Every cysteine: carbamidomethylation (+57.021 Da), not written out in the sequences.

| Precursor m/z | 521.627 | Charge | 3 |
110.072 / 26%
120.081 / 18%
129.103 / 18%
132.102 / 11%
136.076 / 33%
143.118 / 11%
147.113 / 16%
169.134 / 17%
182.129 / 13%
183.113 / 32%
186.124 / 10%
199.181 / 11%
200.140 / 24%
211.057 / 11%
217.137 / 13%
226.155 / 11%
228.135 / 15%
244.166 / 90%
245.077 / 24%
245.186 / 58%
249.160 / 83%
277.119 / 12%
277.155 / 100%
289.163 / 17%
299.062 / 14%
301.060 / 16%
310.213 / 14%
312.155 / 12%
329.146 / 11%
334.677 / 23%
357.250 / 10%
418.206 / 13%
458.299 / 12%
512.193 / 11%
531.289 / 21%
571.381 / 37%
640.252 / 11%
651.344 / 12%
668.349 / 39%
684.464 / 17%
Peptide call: QVINVDLIHIENR (85%)
Calculated monoisotopic mass: 1561.8576 Da
Intensity explained: 21%
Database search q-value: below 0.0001
Protein match: E3 UFM1-protein ligase 1 (UFL1, O94874)
Taxon: Homo sapiens
Precursor neutral mass: 1561.859 Da
Specificity: one end was not made by the enzyme
Annotated peaks: 110.072 [H immonium], 200.140 [a2], 228.135 [b2], 289.163 [y2], 329.146 [internal-NVD], 334.677 [y5^2], 418.206 [y3], 531.289 [y4], 651.344 [b6-H2O], 668.349 [y5]

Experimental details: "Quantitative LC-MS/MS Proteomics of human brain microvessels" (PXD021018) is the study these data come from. organism=Homo sapiens. Conditions of this sample: material: brain microvessels; extract: tryptic peptides (FASP). Protease used: trypsin. Instrument used: Q Exactive HF. Fragmentation used: HCD.